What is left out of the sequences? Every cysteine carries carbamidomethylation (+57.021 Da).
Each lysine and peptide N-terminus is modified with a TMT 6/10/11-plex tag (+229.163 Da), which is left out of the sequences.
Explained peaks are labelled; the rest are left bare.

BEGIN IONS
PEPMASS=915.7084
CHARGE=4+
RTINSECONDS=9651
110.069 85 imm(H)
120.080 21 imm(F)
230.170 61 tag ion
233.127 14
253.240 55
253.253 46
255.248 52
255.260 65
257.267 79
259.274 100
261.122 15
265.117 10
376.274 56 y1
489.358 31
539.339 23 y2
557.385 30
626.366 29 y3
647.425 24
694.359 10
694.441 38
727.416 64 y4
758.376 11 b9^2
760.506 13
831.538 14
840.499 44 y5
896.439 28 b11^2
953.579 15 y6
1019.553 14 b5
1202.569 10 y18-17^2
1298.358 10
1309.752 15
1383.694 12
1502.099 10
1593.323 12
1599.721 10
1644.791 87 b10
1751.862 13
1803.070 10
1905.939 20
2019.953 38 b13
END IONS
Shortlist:
- EGMKDYGFEEFLDNSHEGYIITSYK - 0.90
Species: Mytilus galloprovincialis | Observed mass: 3658.804 Da

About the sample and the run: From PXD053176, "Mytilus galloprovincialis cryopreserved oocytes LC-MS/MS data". Source organism: Mytilus galloprovincialis. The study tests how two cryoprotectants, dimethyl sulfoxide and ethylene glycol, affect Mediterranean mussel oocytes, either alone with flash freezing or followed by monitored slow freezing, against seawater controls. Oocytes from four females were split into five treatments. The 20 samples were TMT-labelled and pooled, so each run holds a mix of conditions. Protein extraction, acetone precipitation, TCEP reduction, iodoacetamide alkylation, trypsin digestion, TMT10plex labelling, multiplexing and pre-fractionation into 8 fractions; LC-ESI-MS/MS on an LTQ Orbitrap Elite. Conditions of this sample: material: oocytes; multiplexed conditions: seawater control, DMSO 1.5 M, ethylene glycol 1.5 M, each cryoprotectant with flash freezing or monitored slow freezing; fraction: 5. The enzyme used for digestion was trypsin. MS used: LTQ Orbitrap Elite.